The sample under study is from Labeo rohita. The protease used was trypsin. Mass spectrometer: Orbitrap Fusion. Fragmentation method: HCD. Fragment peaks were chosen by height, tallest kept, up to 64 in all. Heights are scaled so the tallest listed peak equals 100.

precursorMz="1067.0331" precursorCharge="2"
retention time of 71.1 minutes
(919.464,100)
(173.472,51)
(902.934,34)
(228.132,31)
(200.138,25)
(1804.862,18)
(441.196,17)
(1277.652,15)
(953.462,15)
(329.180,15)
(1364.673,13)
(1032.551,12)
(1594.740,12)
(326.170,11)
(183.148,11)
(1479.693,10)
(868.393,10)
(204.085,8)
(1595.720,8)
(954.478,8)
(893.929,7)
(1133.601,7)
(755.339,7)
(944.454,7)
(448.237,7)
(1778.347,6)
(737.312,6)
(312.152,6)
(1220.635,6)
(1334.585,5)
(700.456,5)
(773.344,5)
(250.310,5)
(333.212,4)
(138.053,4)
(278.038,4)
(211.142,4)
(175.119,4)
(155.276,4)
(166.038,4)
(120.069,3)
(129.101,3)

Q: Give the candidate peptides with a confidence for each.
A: NITPLDDSGSTLPSSSLDSVK
Assignment confidence: 99%

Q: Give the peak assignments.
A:
y3: 333.212
y4: 448.237
y9: 919.464
y10: 1032.551
y11: 1133.601
y12: 1220.635
y13: 1277.652
y14: 1364.673
y15: 1479.693
y16: 1594.740
y18: 1804.862
y18++: 902.934
y19++: 953.462
b2: 228.132
b3: 329.180
y1-H2O: 129.101
y18-H2O++: 893.929
y19-H2O++: 944.454
b3-NH3: 312.152
a2: 200.138
int(PL-CO): 183.148
int(PL): 211.142
int(PLD): 326.170
int(PLDD): 441.196

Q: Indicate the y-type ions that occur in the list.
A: y3, y4, y9, y10, y11, y12, y13, y14, y15, y16, y18 and y19.

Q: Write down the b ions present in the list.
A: b2 and b3.

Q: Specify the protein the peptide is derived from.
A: Protein kinase C (ROHU_021861, A0A498MTD2), residues 353 to 373.